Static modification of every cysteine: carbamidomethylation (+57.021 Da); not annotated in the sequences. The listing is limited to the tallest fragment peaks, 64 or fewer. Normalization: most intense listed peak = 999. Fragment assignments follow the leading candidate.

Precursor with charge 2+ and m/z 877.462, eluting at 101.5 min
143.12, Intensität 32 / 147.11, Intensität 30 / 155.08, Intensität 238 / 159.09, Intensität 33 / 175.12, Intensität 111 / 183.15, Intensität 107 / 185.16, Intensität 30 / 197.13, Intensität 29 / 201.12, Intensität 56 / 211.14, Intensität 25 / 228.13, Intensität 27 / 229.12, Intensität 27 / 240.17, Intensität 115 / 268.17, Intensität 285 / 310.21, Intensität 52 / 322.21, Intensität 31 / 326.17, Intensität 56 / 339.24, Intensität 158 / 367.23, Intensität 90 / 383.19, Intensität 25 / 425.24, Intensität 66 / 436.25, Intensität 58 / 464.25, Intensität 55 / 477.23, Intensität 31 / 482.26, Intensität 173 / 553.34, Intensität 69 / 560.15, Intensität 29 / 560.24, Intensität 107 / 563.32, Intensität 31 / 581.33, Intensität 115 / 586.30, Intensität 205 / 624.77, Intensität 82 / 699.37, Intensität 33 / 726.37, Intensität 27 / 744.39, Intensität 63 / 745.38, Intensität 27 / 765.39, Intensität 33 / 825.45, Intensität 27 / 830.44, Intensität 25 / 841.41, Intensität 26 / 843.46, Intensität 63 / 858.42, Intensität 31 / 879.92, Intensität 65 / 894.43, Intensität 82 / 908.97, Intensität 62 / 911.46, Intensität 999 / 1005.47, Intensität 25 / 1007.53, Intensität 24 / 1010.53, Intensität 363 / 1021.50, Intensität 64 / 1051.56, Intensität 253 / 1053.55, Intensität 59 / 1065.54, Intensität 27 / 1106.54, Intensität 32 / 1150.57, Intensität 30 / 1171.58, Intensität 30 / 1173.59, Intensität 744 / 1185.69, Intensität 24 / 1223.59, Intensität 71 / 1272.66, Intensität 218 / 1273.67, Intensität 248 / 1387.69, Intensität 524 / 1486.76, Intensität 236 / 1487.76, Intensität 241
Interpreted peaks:
mz,ion
155.08,b2
175.12,y1
183.15,int. PI-CO
197.13,int. VP
201.12,int. LD-CO
211.14,int. PI
229.12,int. LD
240.17,a3
268.17,b3
310.21,int. PIV
326.17,int. PLD
339.24,a4
367.23,b4
425.24,int. PIVD
464.25,b5-H2O
477.23,int. VDVY
482.26,b5
553.34,a6
563.32,b6-H2O
581.33,b6
586.30,y4
744.39,b7
825.45,b8-H2O
843.46,b8
894.43,y7-NH3
911.46,y7
1010.53,y8
1173.59,y9
1272.66,y10
1273.67,y10 iso1
1387.69,y11
1486.76,y12
1487.76,y12 iso1
Peptide matches:
1) GPIVDVYVPLDFYTR: 0.99
Mods: none
Elemental formula: C84H124N18O23
Backbone bonds with an ion: 9 of 14
Protein: Serine/arginine-rich splicing factor 10 (SRSF10, O75494)
Species: Homo sapiens
Order taken from the database: G1-P2, P9-D11, F12-T14

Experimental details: Sampled organism(s): Homo sapiens. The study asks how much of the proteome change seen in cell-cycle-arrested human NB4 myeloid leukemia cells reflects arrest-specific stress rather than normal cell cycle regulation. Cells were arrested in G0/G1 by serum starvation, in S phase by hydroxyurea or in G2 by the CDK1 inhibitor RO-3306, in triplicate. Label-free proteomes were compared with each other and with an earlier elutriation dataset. Experimental condition: strain: NB4; material: cells; medium: RPMI-1640; method: label-free nanoLC-MS/MS, Q Exactive, Top10 HCD. Fragmentation method: HCD.